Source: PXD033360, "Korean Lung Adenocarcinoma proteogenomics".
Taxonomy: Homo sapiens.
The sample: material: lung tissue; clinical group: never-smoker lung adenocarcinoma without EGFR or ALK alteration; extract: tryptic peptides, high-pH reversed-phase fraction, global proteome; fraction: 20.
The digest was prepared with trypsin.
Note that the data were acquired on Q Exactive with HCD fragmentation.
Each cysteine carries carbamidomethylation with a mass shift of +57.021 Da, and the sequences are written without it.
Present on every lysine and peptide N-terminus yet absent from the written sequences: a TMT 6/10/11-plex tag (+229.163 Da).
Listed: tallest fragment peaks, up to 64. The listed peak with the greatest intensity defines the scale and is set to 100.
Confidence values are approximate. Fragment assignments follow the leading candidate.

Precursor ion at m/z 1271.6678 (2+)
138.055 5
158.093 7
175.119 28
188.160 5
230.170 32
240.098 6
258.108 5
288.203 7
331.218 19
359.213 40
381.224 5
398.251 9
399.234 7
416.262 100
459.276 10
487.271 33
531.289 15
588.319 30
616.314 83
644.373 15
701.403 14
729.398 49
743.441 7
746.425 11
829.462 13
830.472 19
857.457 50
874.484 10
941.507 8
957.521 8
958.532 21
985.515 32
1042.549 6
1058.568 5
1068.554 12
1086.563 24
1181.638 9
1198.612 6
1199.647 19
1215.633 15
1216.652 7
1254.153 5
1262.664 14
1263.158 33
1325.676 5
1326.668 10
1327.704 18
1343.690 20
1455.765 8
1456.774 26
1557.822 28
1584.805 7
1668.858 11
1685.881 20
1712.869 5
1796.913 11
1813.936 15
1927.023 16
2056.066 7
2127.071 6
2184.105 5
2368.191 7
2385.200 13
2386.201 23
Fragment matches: 175.119 y1 | 288.203 y2 | 416.262 y3 | 531.289 y4 | 644.373 y5 | 743.441 y6 | 830.472 y7 | 958.532 y8 | 1215.633 y10 | 1343.690 y11 | 1456.774 y12 | 1557.822 y13 | 1685.881 y14 | 1813.936 y15 | 1927.023 y16 | 2056.066 y17 | 359.213 b1 | 487.271 b2 | 616.314 b3 | 729.398 b4 | 857.457 b5 | 985.515 b6 | 1086.563 b7 | 1199.647 b8 | 1327.704 b9 | 1455.765 b10 | 1584.805 b11 | 1712.869 b12 | 2127.071 b16 | 158.093 y1-NH3 | 398.251 y3-H2O | 399.234 y3-NH3 | 941.507 y8-NH3 | 1198.612 y10-NH3 | 1325.676 y11-H2O | 1326.668 y11-NH3 | 1668.858 y14-NH3 | 1796.913 y15-NH3 | 1068.554 b7-H2O | 1181.638 b8-H2O | 331.218 a1 | 459.276 a2 | 588.319 a3 | 701.403 a4 | 829.462 a5 | 957.521 a6 | 1058.568 a7 | 1262.664 parent-H2O 2+ | 1263.158 parent-NH3 2+ | 240.098 int(QE-H2O) | 258.108 int(QE) | 230.170 cleaved tag
Peptide call: EQELQQTLQQEQSVLDQLR
Certainty: high, 99%
Also possible: nothing close
Mods: only the fixed ones | Precursor mass error: -1.1 ppm | Bonds covered: 18 of 18 | Protein: Plectin (PLEC, Q15149) | Location: 2199-2217 | Organism: Homo sapiens | Measured neutral mass: 2541.321 Da | Order taken from the database: none